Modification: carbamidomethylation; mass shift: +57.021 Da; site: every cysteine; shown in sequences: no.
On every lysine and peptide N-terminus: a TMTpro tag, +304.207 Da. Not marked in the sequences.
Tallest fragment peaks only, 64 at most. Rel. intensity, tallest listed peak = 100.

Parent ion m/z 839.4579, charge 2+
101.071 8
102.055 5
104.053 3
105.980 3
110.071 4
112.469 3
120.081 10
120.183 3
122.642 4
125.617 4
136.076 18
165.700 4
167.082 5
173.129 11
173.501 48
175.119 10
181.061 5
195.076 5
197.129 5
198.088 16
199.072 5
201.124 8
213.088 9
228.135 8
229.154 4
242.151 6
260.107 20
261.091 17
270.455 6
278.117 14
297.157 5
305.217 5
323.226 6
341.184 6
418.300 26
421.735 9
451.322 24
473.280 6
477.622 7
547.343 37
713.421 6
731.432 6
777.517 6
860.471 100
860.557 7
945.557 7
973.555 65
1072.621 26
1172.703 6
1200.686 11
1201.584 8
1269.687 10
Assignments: 278.117: y_2, 418.300: b_1, 547.343: b_2, 731.432: b_4, 860.471: b_5, 973.555: b_6, 1072.621: b_7, 1200.686: b_8, 260.107: y_2-18, 261.091: y_2-17, 713.421: b_4-18, 945.557: a_6, 173.129: int. SL-28, 201.124: int. SL, 228.135: int. VQ, 242.151: int. LQ, 101.071: imm. Q, 102.055: imm. E, 104.053: imm. M, 305.217: whole tag
Possible sequences:
- IEPSEIVQSLQM: 99%
Elemental formula: C67[13C]7H125N15[15N]2O24S
Calculated mass: 1676.8980 Da
Error: +2.0 ppm
Intensity explained: 59%
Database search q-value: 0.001
Protein: Mitochondrial adenyl nucleotide antiporter SLC25A24 (Slc25a24, Q8BMD8)
Neutral mass: 1676.901 Da
Termini: one end was not made by the enzyme
Order not fixed by the main ion series: P3-S4, S9-L10, Q11-M12

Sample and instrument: The sample was obtained from Mus musculus. The protease here was trypsin. Instrument: Orbitrap Fusion (fragmentation by HCD).